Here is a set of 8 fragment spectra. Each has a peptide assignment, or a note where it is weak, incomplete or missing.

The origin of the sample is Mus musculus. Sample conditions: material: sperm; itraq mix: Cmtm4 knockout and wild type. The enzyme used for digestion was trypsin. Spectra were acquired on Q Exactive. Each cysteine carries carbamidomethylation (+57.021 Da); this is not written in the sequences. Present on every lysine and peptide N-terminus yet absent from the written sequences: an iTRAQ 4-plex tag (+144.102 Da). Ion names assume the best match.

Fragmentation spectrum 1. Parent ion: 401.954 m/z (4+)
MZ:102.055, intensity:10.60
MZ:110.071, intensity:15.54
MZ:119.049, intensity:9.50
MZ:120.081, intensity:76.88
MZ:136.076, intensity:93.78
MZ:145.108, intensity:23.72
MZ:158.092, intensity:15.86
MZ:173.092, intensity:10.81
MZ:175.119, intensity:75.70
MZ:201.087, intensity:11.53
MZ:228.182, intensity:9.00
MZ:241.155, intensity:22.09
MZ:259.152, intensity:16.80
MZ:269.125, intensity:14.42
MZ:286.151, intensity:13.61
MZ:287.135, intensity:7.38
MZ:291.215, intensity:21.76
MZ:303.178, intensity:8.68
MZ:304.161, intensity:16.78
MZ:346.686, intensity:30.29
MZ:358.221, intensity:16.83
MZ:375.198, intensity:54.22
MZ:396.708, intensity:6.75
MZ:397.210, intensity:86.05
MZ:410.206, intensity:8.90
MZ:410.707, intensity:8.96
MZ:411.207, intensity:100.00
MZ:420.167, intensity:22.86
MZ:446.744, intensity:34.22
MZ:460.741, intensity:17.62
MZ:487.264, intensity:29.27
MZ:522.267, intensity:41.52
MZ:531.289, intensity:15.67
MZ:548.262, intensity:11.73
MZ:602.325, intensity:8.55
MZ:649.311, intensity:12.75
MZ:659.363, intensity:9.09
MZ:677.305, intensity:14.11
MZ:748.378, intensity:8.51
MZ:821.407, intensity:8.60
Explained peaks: b(4)++ 411.207, imm. Y 136.076, imm. F 120.081, y(1)+ 175.119, y(3)+ 375.198, y(4)+ 522.267, b(3)++ 346.686, cleaved tag 145.108, b(2)+ 420.167, b(5)++ 460.741, y(2)+ 304.161, y(1)-NH3+ 158.092, y(2)-H2O+ 286.151, internal AE 201.087, internal AE-CO 173.092, imm. E 102.055, internal VYF 410.206, b(4)+ 821.407, y(2)-NH3+ 287.135
Putative peptide: CDKEVYFAER [0.99]

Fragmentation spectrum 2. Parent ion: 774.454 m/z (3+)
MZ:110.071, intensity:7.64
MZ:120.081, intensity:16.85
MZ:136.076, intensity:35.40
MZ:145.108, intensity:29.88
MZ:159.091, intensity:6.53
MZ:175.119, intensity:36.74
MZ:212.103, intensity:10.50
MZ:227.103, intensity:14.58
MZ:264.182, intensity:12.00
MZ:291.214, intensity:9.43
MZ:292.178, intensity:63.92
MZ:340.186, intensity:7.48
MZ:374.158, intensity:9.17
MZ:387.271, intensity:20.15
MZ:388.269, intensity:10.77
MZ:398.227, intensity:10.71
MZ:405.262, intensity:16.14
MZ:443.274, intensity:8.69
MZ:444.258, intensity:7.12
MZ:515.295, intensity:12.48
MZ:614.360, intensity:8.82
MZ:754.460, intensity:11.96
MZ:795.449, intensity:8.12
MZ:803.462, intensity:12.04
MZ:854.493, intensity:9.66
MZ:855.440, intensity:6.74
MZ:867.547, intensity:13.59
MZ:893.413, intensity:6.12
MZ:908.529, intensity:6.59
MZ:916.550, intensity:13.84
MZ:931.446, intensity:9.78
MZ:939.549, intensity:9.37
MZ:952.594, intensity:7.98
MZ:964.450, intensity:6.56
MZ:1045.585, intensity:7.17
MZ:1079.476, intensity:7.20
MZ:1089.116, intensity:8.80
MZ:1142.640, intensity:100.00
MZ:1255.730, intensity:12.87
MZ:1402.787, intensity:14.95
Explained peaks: y(1)+ 175.119, cleaved tag 145.108, b(4)+ 515.295, y(16)++ 854.493, y(18)++ 939.549, b(5)+ 614.360, b(3)+ 444.258
Putative peptide: AVEAVLTGLVEAAPRPEVLSR [0.60] / none of these [0.40]

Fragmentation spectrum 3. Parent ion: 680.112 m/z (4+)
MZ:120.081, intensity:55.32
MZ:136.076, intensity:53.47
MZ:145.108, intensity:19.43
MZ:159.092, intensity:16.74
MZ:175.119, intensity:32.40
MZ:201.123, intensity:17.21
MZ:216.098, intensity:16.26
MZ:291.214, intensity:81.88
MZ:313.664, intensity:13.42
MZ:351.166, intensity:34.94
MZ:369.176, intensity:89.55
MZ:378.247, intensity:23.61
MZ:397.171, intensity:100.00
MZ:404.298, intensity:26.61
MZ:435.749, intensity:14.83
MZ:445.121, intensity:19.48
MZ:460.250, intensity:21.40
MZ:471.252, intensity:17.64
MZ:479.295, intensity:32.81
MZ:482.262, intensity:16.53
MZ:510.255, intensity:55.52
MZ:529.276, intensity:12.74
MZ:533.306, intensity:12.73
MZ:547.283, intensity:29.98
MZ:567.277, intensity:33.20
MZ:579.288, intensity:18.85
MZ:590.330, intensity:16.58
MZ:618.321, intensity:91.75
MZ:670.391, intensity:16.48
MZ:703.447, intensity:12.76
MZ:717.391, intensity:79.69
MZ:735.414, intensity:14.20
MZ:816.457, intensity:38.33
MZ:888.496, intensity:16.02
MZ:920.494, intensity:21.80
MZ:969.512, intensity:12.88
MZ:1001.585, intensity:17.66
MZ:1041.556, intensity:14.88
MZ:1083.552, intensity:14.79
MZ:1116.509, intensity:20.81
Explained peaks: b(5)+ 618.321, y(1)+ 291.214, b(6)+ 717.391, imm. F 120.081, imm. Y 136.076, b(7)+ 816.457, y(3)+ 479.295, b(4)+ 547.283, y(2)+ 378.247, cleaved tag 145.108, internal TV 201.123, y(4)-NH3+ 590.330, internal TN 216.098, y(17)-H2O++ 1041.556, y(8)+ 1083.552, y(5)+ 735.414, y(7)+ 969.512, b(4)-H2O+ 529.276
Putative peptide: DSTVAVVVYDITNLNSFQQTSK [0.90]

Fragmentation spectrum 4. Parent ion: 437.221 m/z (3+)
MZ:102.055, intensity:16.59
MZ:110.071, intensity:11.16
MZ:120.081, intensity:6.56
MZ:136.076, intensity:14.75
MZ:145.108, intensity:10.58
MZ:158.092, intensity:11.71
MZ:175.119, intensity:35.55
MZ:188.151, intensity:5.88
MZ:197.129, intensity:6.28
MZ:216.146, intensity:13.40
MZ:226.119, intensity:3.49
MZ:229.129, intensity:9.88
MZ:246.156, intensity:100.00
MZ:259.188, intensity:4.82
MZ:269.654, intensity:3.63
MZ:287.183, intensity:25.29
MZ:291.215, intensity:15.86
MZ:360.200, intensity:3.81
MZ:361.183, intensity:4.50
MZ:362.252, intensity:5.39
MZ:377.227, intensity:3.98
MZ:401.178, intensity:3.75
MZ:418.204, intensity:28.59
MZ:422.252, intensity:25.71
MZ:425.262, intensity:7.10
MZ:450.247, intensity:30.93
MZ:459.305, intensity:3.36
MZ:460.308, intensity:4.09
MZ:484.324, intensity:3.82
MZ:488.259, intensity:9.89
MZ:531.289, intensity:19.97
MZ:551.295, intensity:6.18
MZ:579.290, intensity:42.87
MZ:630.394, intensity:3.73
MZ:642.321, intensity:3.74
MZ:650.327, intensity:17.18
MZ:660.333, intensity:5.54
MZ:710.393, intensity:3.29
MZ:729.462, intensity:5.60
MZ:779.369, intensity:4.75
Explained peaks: y(2)+ 246.156, b(4)+ 579.290, y(1)+ 175.119, b(3)+ 450.247, y(4)+ 418.204, a(3)+ 422.252, b(2)+ 287.183, y(5)+ 531.289, b(5)+ 650.327, imm. E 102.055, imm. Y 136.076, b(1)+ 216.146, y(1)-NH3+ 158.092, cleaved tag 145.108, y(2)-NH3+ 229.129, a(4)+ 551.295, a(1)+ 188.151, y(6)+ 660.333, a(2)+ 259.188, b(6)+ 779.369, y(3)+ 361.183, y(4)-NH3+ 401.178, y(6)-H2O+ 642.321
Putative peptide: AAYEAELGDAR [0.99]

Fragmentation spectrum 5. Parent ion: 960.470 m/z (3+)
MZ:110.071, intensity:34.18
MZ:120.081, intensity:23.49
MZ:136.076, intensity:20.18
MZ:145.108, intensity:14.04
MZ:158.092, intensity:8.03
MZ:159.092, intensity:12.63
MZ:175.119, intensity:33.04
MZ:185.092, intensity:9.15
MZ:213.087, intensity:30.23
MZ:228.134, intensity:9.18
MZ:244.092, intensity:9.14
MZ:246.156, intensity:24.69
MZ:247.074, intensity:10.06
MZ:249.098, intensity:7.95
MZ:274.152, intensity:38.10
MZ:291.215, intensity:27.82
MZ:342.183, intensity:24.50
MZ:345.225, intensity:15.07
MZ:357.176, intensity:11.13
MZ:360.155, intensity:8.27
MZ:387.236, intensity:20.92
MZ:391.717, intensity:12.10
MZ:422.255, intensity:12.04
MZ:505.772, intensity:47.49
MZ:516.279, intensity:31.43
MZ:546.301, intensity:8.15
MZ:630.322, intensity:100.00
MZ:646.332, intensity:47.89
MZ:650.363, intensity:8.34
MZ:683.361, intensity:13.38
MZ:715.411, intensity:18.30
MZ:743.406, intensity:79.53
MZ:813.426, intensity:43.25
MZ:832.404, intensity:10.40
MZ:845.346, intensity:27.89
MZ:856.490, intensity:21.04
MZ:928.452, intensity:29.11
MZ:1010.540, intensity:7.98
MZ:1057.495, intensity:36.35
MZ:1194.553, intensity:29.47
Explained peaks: b(4)+ 630.322, b(5)+ 743.406, y(6)+ 813.426, b(1)+ 274.152, y(8)+ 1057.495, imm. H 110.071, y(1)+ 175.119, b(3)+ 516.279, internal DP 213.087, y(9)+ 1194.553, y(7)+ 928.452, a(1)+ 246.156, imm. F 120.081, b(6)+ 856.490, b(2)+ 387.236, imm. Y 136.076, a(5)+ 715.411, cleaved tag 145.108, internal IEN 357.176, internal NL 228.134, internal DP-CO 185.092, internal EN 244.092, y(5)+ 650.363, internal PDF 360.155, y(1)-NH3+ 158.092
Putative peptide: EIENLILNDPDFQHEDYNFLTR [0.99]

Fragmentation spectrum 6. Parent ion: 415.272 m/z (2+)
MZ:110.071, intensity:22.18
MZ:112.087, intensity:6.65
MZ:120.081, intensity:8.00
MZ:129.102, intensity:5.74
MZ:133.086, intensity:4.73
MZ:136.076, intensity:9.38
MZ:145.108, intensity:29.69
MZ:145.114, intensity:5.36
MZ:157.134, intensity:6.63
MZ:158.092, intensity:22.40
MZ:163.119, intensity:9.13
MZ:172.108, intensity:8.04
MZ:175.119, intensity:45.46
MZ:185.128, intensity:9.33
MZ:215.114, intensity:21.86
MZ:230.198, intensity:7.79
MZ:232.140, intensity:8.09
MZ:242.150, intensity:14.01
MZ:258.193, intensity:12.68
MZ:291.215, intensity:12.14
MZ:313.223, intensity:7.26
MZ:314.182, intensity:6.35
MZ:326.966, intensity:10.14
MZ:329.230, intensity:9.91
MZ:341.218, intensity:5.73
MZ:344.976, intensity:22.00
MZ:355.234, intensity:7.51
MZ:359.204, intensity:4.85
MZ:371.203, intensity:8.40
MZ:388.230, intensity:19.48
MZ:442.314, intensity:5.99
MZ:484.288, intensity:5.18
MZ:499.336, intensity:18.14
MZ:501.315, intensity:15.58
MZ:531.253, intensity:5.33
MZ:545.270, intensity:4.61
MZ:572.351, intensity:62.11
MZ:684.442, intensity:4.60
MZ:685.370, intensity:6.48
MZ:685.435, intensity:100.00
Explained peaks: y(6)+ 572.351, y(1)+ 175.119, cleaved tag 145.108, y(1)-NH3+ 158.092, y(2)-NH3+ 215.114, y(4)+ 388.230, b(4)+ 499.336, y(5)+ 501.315, internal ALG 242.150, b(1)+ 258.193, b(2)+ 329.230, internal AL 185.128, y(4)-NH3+ 371.203, y(2)+ 232.140, a(1)+ 230.198, imm. R-NH3 112.087, internal AL-CO 157.134, y(3)-NH3+ 314.182, b(3)+ 442.314, internal ALGV 341.218, y(5)-NH3+ 484.288
Putative peptide: LALGVGR [0.99]

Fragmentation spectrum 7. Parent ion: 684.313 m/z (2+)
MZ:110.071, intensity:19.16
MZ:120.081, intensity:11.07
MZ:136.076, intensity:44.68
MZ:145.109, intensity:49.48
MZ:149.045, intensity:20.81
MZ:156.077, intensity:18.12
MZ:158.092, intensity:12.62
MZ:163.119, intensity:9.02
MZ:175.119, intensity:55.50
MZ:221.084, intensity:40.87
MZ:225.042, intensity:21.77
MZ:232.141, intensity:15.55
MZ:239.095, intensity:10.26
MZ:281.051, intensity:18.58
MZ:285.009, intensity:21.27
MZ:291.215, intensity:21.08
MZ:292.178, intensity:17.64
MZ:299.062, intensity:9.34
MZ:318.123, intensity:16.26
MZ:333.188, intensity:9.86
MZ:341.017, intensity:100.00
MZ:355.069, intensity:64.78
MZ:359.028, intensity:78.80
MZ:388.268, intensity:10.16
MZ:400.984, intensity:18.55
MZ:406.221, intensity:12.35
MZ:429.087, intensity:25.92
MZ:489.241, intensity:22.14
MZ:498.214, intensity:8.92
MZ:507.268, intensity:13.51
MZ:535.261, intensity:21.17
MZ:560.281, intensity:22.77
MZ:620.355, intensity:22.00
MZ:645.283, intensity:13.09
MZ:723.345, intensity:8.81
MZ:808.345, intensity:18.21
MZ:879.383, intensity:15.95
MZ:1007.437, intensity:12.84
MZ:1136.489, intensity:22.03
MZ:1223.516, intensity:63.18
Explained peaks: y(1)+ 175.119, cleaved tag 145.109, imm. Y 136.076, b(4)+ 560.281, b(3)+ 489.241, y(8)+ 1136.489, y(5)+ 808.345, y(2)-NH3+ 318.123, y(6)+ 879.383, b(1)+ 232.141, y(4)+ 645.283, y(7)+ 1007.437, y(1)-NH3+ 158.092, imm. F 120.081, a(2)+ 333.188, y(3)+ 498.214, b(5)+ 723.345
Putative peptide: SEQAYFYCR [0.99]

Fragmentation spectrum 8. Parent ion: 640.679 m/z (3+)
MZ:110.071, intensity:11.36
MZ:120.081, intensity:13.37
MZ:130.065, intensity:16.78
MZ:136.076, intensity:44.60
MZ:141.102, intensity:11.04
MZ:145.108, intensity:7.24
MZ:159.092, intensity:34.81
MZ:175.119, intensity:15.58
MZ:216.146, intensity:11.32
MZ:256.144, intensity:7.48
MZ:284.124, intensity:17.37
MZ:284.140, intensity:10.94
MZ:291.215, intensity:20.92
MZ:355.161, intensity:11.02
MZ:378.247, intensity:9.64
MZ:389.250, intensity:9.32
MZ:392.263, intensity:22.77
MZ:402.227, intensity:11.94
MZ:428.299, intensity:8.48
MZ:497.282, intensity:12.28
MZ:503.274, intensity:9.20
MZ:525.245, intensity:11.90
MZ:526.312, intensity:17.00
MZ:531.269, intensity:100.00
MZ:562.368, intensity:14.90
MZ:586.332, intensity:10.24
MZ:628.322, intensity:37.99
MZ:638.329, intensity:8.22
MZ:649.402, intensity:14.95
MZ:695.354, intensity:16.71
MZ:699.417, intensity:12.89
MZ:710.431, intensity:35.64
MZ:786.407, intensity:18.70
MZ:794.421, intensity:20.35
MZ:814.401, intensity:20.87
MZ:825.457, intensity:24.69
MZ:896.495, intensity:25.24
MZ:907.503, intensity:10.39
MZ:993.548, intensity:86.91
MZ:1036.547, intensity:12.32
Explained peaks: b(3)+ 531.269, y(9)+ 993.548, b(4)+ 628.322, y(6)+ 710.431, imm. W 159.092, y(8)+ 896.495, y(7)+ 825.457, b(5)+ 814.401, a(5)+ 786.407, internal PAD 284.124, y(4)+ 526.312, y(1)+ 175.119, y(9)++ 497.282, b(2)+ 402.227, imm. H 110.071, b(1)+ 216.146, internal PADA 355.161, internal PW 284.140, y(3)+ 389.250, a(3)+ 503.274, internal PW-CO 256.144, cleaved tag 145.108
Putative peptide: AWEPWLPADALHTLR [0.99]